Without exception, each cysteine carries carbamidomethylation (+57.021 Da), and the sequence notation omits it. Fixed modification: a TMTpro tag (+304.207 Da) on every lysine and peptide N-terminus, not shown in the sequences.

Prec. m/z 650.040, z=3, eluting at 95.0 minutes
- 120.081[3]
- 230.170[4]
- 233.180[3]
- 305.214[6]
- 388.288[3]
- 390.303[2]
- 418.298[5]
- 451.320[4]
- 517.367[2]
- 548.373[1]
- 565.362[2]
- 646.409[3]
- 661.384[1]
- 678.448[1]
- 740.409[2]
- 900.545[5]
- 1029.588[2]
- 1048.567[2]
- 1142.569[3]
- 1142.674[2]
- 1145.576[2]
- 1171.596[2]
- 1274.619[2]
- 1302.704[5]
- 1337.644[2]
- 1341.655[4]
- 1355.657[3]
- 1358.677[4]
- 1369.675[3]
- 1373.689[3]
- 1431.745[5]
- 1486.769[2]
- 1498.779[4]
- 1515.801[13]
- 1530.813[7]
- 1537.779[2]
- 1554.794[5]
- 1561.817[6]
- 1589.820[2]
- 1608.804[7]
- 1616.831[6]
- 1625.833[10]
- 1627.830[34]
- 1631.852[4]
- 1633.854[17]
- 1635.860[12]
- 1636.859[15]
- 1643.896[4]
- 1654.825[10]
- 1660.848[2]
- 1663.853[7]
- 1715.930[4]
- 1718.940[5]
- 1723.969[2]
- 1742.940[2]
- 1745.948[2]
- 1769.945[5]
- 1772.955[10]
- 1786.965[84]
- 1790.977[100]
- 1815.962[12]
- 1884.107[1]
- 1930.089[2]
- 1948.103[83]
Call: no reliable match
Measured neutral mass: 1947.098 Da

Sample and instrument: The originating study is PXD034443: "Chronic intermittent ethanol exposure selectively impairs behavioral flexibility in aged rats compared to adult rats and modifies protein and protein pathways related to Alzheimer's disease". Sample species: Rattus norvegicus. Enzymatic digestion was performed using trypsin. Instrument | Q Exactive HF.